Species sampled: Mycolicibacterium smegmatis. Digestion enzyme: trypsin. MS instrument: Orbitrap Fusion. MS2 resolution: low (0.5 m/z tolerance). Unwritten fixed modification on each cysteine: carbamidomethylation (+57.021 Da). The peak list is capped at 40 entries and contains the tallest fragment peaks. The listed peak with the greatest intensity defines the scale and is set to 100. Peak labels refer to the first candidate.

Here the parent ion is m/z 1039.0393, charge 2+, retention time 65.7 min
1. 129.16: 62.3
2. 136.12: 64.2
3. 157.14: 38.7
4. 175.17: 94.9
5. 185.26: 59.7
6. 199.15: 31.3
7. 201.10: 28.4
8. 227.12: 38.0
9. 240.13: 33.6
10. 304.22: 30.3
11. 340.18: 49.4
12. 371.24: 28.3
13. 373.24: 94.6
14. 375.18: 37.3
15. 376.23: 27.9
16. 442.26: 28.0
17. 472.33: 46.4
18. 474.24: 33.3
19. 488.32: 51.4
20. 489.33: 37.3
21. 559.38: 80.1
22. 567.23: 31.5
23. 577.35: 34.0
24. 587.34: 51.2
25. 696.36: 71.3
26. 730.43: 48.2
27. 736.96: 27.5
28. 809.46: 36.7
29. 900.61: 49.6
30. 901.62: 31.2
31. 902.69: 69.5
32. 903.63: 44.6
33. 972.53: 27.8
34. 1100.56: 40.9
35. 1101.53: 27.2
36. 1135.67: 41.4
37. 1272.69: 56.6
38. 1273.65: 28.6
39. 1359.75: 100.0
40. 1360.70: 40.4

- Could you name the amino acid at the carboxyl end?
  R = arginine.

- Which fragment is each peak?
  m/z 136.12: Imm-Y
m/z 157.14: a2
m/z 175.17: y1
m/z 185.26: b2
m/z 373.24: y3
m/z 472.33: y4
m/z 488.32: b5-H2O
m/z 559.38: y5
m/z 577.35: a6
m/z 587.34: b6-H2O
m/z 696.36: y6
m/z 736.96: y13++
m/z 809.46: y7
m/z 972.53: y8
m/z 1100.56: y9
m/z 1101.53: y9 13C
m/z 1272.69: y11
m/z 1273.65: y11 13C
m/z 1359.75: y12
m/z 1360.70: y12 13C

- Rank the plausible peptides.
  IAYGTVLSGDQYLHSVPTR
Assignment confidence: 99%

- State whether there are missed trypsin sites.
  None were missed.

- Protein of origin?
  adenosylhomocysteine nucleosidase (mtnN, I7FH72), residues 162 to 180.

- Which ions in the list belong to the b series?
  b2.